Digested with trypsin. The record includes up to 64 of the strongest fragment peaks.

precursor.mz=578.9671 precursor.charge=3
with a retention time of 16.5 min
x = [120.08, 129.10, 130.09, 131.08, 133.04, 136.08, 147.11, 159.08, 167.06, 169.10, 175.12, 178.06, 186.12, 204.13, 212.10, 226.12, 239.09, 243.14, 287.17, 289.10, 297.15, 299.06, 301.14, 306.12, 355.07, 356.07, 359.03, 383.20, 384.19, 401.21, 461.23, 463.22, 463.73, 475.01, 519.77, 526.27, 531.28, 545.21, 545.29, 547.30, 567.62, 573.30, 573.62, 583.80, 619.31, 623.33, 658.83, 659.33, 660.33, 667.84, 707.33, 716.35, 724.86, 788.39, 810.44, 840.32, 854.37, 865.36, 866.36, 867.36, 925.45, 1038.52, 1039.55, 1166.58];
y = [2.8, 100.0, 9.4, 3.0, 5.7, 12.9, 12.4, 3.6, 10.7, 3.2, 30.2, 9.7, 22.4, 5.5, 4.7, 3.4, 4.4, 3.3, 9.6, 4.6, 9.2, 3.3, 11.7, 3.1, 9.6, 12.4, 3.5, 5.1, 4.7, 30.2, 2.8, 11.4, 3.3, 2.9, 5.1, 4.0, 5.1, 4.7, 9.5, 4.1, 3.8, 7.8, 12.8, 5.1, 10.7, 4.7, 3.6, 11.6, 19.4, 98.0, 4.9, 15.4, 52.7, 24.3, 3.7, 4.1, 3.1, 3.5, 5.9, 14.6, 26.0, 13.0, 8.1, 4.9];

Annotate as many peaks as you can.
175.12 is y1, 531.28 is y4, 660.33 is y5, 788.39 is y6, 925.45 is y7, 463.22 is y7++, 1038.52 is y8, 519.77 is y8++, 1166.58 is y9, 583.80 is y9++, 619.31 is y10++, 667.84 is y11++, 724.86 is y12++, 526.27 is y13+++, 159.08 is b2, 287.17 is b3, 401.21 is b4, 810.44 is b8, 658.83 is y11-H2O++, 659.33 is y11-NH3++, 716.35 is y12-NH3++, 383.20 is b4-H2O, 384.19 is b4-NH3, 131.08 is a2, 573.30 is precursor-NH3+++, 169.10 is int. PA, 186.12 is int. GK, 212.10 is int. NP, 243.14 is int. KN, 297.15 is int. PAQ, 547.30 is int. PAQLH

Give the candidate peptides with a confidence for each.
TGKNPAQLHQEQVER
How sure: 99%